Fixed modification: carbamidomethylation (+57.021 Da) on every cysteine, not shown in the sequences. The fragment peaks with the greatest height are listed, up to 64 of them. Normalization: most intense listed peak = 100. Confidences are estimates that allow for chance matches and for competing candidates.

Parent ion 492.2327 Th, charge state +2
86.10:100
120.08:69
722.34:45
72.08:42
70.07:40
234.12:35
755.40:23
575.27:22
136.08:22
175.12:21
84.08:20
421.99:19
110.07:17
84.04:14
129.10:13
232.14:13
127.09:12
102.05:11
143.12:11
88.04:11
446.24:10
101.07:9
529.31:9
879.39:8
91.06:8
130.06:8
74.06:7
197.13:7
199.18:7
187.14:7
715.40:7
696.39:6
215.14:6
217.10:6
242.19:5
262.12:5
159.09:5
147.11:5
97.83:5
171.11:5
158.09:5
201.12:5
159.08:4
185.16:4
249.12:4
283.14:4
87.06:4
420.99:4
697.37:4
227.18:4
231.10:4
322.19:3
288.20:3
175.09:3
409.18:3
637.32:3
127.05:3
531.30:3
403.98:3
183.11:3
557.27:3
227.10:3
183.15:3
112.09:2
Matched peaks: none made
Leading candidate: unassigned
Observed mass: 982.451 Da

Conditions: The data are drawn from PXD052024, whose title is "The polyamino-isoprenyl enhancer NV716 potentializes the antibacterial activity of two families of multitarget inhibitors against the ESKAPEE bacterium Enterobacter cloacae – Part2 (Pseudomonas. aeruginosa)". Sample source (organism): Pseudomonas aeruginosa BWHPSA046. Conditions of this sample: strain: PAO1; material: total cell lysate; extract: streptavidin enrichment of desthiobiotin-clicked proteins. Protease: trypsin. MS/MS acquired on Q Exactive Plus. The software merged each recognised isotope cluster into one peak at charge 1.